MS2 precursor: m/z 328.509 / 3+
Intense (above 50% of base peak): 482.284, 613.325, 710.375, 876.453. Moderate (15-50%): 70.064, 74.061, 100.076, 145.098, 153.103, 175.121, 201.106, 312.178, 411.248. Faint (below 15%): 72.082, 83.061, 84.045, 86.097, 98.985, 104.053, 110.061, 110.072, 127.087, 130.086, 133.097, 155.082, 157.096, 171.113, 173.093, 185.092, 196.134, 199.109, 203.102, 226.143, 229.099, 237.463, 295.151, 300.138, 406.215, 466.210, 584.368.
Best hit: ATTPMAVHR (confident, 99%)
Chemical formula: C41H70N14O12S | Monoisotopic mass: 982.5018 Da | Bond coverage: 7 of 8 | Organism: Homo sapiens | Residues the ladder does not order: A1-T2
Identified fragments: immonium P 70.064, immonium V 72.082, immonium T 74.061, immonium M 104.053, immonium H 110.072, a2 145.098, b2-H2O 155.082, AV internal 171.113, b2 173.093, y1 175.121, TT-H2O internal 185.092, TP internal 199.109, PM-CO internal 201.106, TT internal 203.102, PM internal 229.099, y6³⁺ 237.463, y2-NH3 295.151, PMA internal 300.138, y2 312.178, y7²⁺ 406.215, y3 411.248, y4 482.284, y5 613.325, y6 710.375

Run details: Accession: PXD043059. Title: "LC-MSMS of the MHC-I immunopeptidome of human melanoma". Biological source: Homo sapiens. Conditions of this sample: extract: MHC class I immunoprecipitated peptides. Protease digestion: not performed. Instrument | orbitrap.